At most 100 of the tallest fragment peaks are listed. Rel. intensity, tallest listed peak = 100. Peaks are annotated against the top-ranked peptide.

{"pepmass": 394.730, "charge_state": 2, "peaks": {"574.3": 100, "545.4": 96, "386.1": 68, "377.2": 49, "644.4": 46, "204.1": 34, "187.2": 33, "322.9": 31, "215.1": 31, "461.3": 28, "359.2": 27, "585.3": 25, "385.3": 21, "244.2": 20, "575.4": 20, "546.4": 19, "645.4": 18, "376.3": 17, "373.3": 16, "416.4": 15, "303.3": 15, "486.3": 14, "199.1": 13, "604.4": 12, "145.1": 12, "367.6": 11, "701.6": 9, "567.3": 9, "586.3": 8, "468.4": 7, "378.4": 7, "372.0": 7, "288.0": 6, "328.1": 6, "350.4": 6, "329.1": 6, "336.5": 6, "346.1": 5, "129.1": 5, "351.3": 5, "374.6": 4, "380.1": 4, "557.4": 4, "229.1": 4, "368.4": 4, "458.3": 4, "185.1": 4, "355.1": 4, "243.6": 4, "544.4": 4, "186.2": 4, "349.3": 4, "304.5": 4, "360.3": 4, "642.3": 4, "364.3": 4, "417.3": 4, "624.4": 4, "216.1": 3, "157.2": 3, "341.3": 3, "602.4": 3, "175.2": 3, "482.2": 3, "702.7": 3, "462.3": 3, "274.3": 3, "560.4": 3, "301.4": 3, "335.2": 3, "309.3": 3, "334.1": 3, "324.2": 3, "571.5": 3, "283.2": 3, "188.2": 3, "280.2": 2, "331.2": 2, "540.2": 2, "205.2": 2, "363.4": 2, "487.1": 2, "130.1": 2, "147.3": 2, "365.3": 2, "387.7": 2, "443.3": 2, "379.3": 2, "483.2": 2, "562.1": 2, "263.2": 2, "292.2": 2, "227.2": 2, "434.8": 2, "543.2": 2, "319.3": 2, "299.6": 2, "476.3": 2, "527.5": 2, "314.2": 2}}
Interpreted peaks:
  145.1 b2
  204.1 y2
  244.2 b3
  303.3 y3
  322.9 y6²⁺
  373.3 b4
  386.1 prec-H2O²⁺
  416.4 y4
  417.3 y4+i
  486.3 b5
  545.4 y5
  546.4 y5+i
  567.3 b6-H2O
  585.3 b6
  586.3 b6+i
  644.4 y6
  645.4 y6+i
  701.6 y7
  702.7 y7+i
Candidates, best first:
- SGVELVGK	99%
Modifications: none; Chemical formula: C34H61N9O12; Calculated monoisotopic mass: 787.4440 Da; Backbone bonds with an ion: 6 of 7; Measured neutral mass: 787.445 Da

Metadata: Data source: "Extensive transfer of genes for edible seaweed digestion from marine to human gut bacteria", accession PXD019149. Species sampled: Bacteroides thetaiotaomicron. The protease here was trypsin. MS used: LTQ Orbitrap Classic. MS2 resolution: low (0.5 m/z tolerance).